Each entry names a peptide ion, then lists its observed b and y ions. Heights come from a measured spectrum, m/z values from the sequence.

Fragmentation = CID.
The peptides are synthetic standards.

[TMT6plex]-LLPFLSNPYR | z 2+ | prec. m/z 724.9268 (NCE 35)
343.254 31 b1
375.201 1 y6++
435.235 4 y3
456.338 36 b2
497.261 1 y8++
549.278 2 y4
553.391 1 b3
636.310 5 y5
700.460 7 b4
749.394 3 y6
813.544 7 b5
896.462 4 y7
900.576 4 b6
993.515 100 y8
1014.619 16 b7
1106.599 30 y9
1274.735 5 b9

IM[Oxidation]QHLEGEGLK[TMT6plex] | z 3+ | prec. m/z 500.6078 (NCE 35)
245.184 4 y2++
261.127 2 b2
273.694 4 y3++
320.168 1 b5++
366.726 2 y5++
376.276 100 y1
384.689 11 b6++
413.200 5 b7++
431.248 2 y6++
477.721 35 b8++
487.790 6 y7++
489.360 22 y2
506.232 7 b9++
526.244 4 b4
546.381 32 y3
556.319 1 y8++
562.774 32 b10++
620.348 5 y9++
639.328 4 b5
675.424 2 y4
693.866 8 y10++
732.445 6 y5
768.371 7 b6
825.392 2 b7
954.435 5 b8
1011.456 9 b9

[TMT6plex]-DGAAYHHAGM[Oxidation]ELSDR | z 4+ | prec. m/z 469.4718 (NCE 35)
175.119 12 y1
245.635 2 y4++
290.146 5 y2
345.197 4 b1
351.509 5 b8+++
370.516 21 b9+++
377.178 98 y3
383.674 5 y6++
390.177 2 y10+++
402.219 6 b2
412.184 1 y7++
419.527 81 b10+++
422.711 5 b6++
444.531 9 y11+++
447.703 6 y8++
473.256 8 b3
490.262 29 y4
491.241 54 b7++
500.236 60 b12+++
510.897 5 y14+++
516.232 5 y9++
526.759 14 b8++
529.247 4 b13+++
544.293 21 b4
555.270 43 b9++
567.589 18 b14+++
584.762 20 y10++
619.305 21 y5
628.788 24 b10++
666.294 14 y11++
693.309 100 b11++
701.812 5 y12++
707.356 5 b5
749.851 2 b12++
844.415 4 b6

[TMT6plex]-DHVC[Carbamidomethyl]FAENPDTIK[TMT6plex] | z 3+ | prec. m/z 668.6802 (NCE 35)
345.197 13 b1
371.181 4 b4++
376.276 40 y1
401.747 21 y5++
444.715 9 b5++
458.769 4 y6++
480.234 17 b6++
482.256 3 b2
489.360 15 y2
523.290 1 y7++
544.755 34 b7++
558.809 2 y8++
581.324 7 b3
590.407 15 y3
601.777 100 b8++
632.343 3 y9++
650.303 13 b9++
705.434 8 y4
707.817 14 b10++
741.355 5 b4
758.340 16 b11++
802.487 50 y5
814.882 10 b12++
830.422 25 y12++
888.424 8 b5
916.530 13 y6
959.461 3 b6
1045.573 3 y7
1088.503 6 b7
1116.610 1 y8
1202.546 10 b8

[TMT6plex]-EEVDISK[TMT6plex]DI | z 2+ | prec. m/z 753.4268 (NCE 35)
359.213 8 b1
460.269 3 y6++
488.255 14 b2
587.324 9 b3
604.387 5 y3
630.366 15 b7++
687.879 100 b8++
691.419 16 y4
702.351 57 b4
804.503 40 y5
815.435 8 b5
902.467 4 b6
919.530 15 y6
1018.598 12 y7
1147.641 8 y8

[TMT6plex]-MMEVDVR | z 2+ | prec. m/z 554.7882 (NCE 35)
175.119 3 y1
274.187 73 y2
488.283 2 y4
621.294 3 b3
720.362 1 b4
835.389 100 b5
934.458 2 b6

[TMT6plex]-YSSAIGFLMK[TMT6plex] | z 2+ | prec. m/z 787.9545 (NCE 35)
376.276 36 y1
393.234 24 b1
480.266 17 b2
507.316 36 y2
567.298 25 b3
591.841 2 y9++
620.400 41 y3
638.335 66 b4
751.419 64 b5
767.469 21 y4
808.440 28 b6
824.490 100 y5
937.574 42 y6
955.509 33 b7
1008.611 20 y7
1068.593 32 b8
1095.643 22 y8
1182.675 43 y9
1199.633 19 b9

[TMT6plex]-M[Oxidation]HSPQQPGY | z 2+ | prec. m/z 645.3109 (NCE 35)
239.103 5 y2
336.155 65 y3
413.708 1 b5++
457.212 2 y8++
464.214 16 y4
477.737 29 b6++
514.265 1 b2
526.263 5 b7++
554.774 20 b8++
592.273 2 y5
601.297 4 b3
689.325 1 y6
826.408 4 b5
954.466 100 b6

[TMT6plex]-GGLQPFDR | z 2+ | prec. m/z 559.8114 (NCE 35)
175.119 26 y1
287.192 4 b1
290.146 2 y2
344.213 7 b2
437.214 3 y3
457.297 28 b3
534.267 21 y4
585.356 100 b4
662.326 3 y5
682.409 1 b5
775.410 3 y6
829.477 11 b6
832.431 5 y7
944.504 79 b7

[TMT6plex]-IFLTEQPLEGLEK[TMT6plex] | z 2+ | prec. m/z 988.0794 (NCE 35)
343.254 13 b1
376.276 14 y1
490.323 26 b2
505.318 10 y2
571.835 1 y8++
603.407 27 b3
618.402 4 y3
675.424 40 y4
686.880 2 y10++
704.454 21 b4
804.466 13 y5
816.956 3 y12++
833.497 44 b5
917.551 6 y6
961.556 77 b6
1014.603 100 y7
1058.608 2 b7
1142.662 18 y8
1171.692 9 b8
1271.704 18 y9
1300.735 23 b9
1357.756 4 b10
1372.752 36 y10
1470.841 6 b11
1485.836 14 y11
1599.883 11 b12
1632.905 29 y12

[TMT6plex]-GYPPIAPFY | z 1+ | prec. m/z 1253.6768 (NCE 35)
426.202 2 y3
450.255 24 b2
497.239 2 y4
547.308 6 b3
644.361 1 b4
707.376 2 y6
757.445 47 b5
804.429 100 y7
828.482 98 b6
925.534 2 b7
967.492 8 y8
1072.603 20 b8